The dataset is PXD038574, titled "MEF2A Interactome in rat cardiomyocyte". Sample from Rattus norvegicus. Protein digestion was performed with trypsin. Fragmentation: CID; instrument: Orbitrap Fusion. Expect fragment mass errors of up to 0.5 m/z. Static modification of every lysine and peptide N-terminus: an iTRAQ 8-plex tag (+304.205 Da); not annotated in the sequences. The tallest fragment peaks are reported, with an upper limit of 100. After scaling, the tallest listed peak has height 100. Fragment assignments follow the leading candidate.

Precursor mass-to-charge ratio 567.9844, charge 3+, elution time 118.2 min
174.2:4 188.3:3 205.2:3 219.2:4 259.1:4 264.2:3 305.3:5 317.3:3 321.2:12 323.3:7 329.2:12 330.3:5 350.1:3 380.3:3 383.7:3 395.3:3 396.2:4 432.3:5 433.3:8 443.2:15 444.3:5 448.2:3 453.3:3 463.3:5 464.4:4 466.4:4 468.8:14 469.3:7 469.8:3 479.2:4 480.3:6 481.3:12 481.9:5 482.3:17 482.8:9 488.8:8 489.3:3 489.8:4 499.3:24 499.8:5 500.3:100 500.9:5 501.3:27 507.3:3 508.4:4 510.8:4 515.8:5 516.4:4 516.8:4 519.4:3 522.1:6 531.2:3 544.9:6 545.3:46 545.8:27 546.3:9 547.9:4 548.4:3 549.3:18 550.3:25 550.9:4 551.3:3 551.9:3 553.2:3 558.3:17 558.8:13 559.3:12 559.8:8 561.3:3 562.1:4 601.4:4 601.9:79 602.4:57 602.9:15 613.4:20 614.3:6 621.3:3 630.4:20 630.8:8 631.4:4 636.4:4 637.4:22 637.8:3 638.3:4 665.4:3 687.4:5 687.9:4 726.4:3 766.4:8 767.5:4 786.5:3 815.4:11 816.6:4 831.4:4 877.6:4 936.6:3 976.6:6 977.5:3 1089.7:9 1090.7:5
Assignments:
- y3 +PGR, 329.2
- y4 +N, 443.2
- y5 +G, 500.3
- y6 +L, 613.4
- y7 +L, 726.4
- y9 +PL, 936.6
- y9++, 468.8
- b2 +SS, 479.2
- b3 +W, 665.4
- b4 +T, 766.4
- b6 +PL, 976.6
- b7 +L, 1089.7
- b7++, 545.3
- b8++ +L, 601.9
- b9++ +G, 630.4
- y5-H2O, 482.3
- a3, 637.4
- y4 isotope, 444.3
- y6 isotope, 614.3
- b4 isotope, 767.5
- b6 isotope, 977.5
- b7 isotope, 1090.7
Call: SSWTPLLLGNPGR
Conf.: confident
Not ruled out: none found
PTMs: only the fixed ones; Theoretical neutral mass: 1700.9517 Da; Explained intensity: 42%; Bonds covered: 8 of 12; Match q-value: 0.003; Observed mass: 1700.931 Da; Residues the ladder does not order: S1-S2, P5-L6, P11-R13